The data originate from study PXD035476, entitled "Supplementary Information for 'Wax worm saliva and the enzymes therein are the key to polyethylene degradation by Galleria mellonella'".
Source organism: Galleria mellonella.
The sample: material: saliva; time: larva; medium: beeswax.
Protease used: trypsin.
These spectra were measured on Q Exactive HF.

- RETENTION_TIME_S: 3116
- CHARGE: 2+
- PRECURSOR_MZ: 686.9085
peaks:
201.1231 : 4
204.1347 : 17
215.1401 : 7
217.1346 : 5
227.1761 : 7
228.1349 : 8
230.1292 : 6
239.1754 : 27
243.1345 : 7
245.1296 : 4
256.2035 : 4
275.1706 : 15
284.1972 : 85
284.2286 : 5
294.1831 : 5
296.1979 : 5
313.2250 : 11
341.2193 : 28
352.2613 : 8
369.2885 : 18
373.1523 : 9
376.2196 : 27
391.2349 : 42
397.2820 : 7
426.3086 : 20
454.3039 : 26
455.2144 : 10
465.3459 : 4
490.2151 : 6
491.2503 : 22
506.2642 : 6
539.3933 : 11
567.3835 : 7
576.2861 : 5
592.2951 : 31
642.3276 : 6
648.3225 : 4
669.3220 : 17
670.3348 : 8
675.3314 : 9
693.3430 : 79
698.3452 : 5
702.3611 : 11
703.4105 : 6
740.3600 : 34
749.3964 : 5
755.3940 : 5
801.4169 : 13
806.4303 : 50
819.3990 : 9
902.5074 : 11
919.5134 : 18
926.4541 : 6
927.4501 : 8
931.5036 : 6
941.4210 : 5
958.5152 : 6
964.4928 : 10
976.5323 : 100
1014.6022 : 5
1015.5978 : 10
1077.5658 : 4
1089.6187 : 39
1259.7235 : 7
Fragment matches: no assignments
Call: not identified